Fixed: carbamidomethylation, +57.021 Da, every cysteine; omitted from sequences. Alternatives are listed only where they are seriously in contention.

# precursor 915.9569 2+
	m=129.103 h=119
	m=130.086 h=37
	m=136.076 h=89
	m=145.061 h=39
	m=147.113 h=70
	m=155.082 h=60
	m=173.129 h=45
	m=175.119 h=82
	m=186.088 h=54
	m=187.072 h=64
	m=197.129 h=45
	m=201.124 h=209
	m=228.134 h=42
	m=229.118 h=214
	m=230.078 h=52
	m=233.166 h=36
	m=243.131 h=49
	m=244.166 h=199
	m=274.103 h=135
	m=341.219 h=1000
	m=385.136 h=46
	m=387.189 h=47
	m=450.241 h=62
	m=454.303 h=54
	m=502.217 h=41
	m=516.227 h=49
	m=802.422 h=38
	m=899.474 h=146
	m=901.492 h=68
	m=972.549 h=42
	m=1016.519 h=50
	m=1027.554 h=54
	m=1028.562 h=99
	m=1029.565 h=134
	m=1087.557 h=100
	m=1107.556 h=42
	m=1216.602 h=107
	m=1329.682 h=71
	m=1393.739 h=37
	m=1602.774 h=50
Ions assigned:
147.113,y(1)
244.166,y(2)
341.219,y(3)
454.303,y(4)
901.492,y(7)
1016.519,y(8)
1087.557,y(9)
1216.602,y(10)
1329.682,y(11)
1602.774,y(14)
229.118,b(2)
502.217,b(5)
129.103,y(1)-H2O
130.086,y(1)-NH3
201.124,a(2)
145.061,internal-SG
187.072,internal-GE
274.103,internal-ESG
387.189,internal-SGEL
Best candidate: VESGELEADWNFLPPK (99%)
Chemical formula: C84H123N19O27; Monoisotopic mass: 1829.8836 Da; Precursor mass error: +8.6 ppm; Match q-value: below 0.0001; Precursor neutral mass: 1829.899 Da; Residues whose order the peaks leave open: V1-E2, S3-E5, W10-F12

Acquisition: Proteins were cut into peptides with trypsin. Instrument for these spectra: Q Exactive HF.